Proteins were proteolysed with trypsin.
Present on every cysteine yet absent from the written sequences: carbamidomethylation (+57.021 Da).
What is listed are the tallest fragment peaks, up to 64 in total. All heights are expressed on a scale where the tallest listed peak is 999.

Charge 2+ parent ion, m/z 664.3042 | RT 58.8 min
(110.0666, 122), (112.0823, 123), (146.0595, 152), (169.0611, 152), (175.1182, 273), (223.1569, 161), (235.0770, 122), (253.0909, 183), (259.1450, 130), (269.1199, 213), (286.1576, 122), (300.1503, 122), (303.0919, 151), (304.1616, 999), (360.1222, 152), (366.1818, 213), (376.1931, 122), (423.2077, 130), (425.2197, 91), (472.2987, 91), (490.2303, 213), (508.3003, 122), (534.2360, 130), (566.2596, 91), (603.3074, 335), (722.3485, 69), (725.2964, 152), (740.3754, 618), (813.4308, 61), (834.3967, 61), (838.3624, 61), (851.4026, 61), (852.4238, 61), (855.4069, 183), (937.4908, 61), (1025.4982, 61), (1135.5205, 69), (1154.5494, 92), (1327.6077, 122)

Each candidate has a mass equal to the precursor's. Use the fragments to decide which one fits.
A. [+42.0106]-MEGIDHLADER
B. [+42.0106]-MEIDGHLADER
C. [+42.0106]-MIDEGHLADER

A, namely [+42.0106]-MEGIDHLADER. b and y ions that find a matching peak: 11 for A, 9 for B and 8 for C.

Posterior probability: 99%
Peak annotations:
175.1182,y1
304.1616,y2
490.2303,y4
603.3074,y5
740.3754,y6
855.4069,y7
1025.4982,y9
1154.5494,y10
360.1222,b3
725.2964,b6
838.3624,b7
722.3485,y6-H2O
253.0909,DH internal